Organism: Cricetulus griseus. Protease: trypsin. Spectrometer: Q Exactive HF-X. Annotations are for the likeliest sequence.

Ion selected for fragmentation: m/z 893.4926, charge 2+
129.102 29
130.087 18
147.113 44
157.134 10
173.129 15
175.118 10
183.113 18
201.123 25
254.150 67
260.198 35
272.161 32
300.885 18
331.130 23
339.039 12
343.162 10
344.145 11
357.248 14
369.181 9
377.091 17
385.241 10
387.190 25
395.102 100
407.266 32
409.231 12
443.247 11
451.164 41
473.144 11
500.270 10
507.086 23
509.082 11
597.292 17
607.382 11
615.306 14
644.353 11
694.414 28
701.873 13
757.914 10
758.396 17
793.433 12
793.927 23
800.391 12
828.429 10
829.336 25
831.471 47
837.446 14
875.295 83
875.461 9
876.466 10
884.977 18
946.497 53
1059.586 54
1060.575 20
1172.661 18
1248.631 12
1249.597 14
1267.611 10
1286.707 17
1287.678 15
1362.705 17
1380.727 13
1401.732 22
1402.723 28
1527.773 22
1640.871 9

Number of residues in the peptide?
It has 16 residues.

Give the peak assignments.
147.113 is y(1) | 260.198 is y(2) | 407.266 is y(3) | 607.382 is y(5) | 694.414 is y(6) | 831.471 is y(7) | 946.497 is y(8) | 1059.586 is y(9) | 1172.661 is y(10) | 1286.707 is y(11) | 1401.732 is y(12) | 757.914 is y(13)²⁺ | 793.433 is y(14)²⁺ | 201.123 is b(2) | 272.161 is b(3) | 385.241 is b(4) | 500.270 is b(5) | 129.102 is y(1)-H2O | 130.087 is y(1)-NH3 | 828.429 is y(15)-NH3²⁺ | 183.113 is b(2)-H2O | 254.150 is b(3)-H2O | 597.292 is b(6)-NH3 | 1248.631 is b(12)-H2O | 1249.597 is b(12)-NH3 | 1362.705 is b(13)-NH3 | 173.129 is a(2) | 357.248 is a(4) | 884.977 is p-NH3²⁺ | 343.162 is LDN internal | 387.190 is SALD internal | 1402.723 is y(12) isotope

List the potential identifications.
1. LSALDNLLN[Deamidated]HSSIFLK (0.99)

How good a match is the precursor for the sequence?
m/z (calc) = 893.4909; error = +1.9 ppm.